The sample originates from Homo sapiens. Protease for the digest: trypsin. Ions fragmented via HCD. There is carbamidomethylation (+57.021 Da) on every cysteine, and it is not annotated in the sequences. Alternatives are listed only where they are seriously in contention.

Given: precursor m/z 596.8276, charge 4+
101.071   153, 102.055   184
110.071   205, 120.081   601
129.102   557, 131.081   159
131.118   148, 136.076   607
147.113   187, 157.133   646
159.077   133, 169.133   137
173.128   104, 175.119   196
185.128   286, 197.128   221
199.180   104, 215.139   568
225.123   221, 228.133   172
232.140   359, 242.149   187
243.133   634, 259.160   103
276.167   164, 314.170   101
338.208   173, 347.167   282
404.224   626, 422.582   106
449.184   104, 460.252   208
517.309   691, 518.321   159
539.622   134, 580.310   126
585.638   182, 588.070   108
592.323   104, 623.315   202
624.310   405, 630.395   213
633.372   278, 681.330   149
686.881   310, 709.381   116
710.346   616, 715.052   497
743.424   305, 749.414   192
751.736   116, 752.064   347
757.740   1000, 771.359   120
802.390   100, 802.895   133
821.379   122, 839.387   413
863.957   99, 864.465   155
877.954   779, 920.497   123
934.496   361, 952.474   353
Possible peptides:
1. IQEREDKIQRLESEIIQTR (confidence 99%)
Molecular formula: C100H174N32O35
Monoisotopic mass: 2383.2819 Da
Error: -0.3 ppm
Explained intensity: 37%
Bond coverage: 10 of 18
Protein match: Transmembrane and coiled-coil domain-containing protein 5A (TMCO5A, Q8N6Q1)
Position in protein: 38-56
Taxon: Homo sapiens
Order taken from the database: E3-D6, Q9-E14
Fragment annotation: {"immonium Q": 101.07, "immonium E": 102.06, "y1": 175.12, "b2-NH3": 225.12, "b2": 242.15, "y4^2": 259.16, "y2": 276.17, "y3": 404.22, "y4": 517.31, "b14^3": 585.64, "parent-H2O^4": 592.32, "y5": 630.40, "y11^2": 686.88, "y17^3": 715.05, "y12^2": 743.42, "y18^3": 757.74, "b6": 771.36, "b14^2": 877.95, "y15-H2O^2": 920.50, "b15^2": 934.50}